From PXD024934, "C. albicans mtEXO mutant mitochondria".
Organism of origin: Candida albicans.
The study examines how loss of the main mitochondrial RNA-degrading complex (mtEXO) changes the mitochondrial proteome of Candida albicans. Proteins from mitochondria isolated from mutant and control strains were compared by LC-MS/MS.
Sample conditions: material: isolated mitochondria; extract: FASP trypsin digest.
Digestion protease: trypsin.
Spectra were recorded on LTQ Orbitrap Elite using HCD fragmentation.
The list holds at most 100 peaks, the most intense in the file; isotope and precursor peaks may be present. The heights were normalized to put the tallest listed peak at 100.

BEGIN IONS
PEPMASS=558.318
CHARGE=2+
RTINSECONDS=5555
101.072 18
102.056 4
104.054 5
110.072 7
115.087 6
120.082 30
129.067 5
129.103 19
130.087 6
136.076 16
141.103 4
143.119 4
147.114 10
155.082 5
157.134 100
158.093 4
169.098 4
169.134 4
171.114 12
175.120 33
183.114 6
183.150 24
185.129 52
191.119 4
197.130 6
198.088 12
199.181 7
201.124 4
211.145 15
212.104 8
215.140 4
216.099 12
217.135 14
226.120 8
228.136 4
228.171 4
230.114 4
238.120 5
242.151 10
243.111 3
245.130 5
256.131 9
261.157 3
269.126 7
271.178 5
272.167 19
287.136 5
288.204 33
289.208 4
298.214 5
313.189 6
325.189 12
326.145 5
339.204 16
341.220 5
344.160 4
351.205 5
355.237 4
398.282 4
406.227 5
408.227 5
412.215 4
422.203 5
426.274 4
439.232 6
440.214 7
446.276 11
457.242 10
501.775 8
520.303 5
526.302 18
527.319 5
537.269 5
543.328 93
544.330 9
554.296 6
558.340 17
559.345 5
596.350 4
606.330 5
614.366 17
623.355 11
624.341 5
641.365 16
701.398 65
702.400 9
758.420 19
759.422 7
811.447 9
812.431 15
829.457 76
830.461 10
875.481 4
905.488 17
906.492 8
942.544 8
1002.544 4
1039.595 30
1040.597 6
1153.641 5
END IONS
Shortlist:
1. IPFGANIDIR | secure
PTMs: none | Formula: C51H82N14O14 | Species: Candida albicans | Observed mass: 1114.621 Da
Ions assigned: 701.398 y6, 288.204 y2, 175.120 y1, 120.082 immonium F, 183.150 a2, 758.420 y7, 905.488 y8, 211.145 b2, 702.400 y6 13C, 501.775 y9(2+), 906.492 y8 13C, 759.422 y7 13C, 271.178 y2-NH3, 351.205 y6(2+), 289.208 y2 13C, 158.093 y1-NH3, 1002.544 y9, 243.111 GAN internal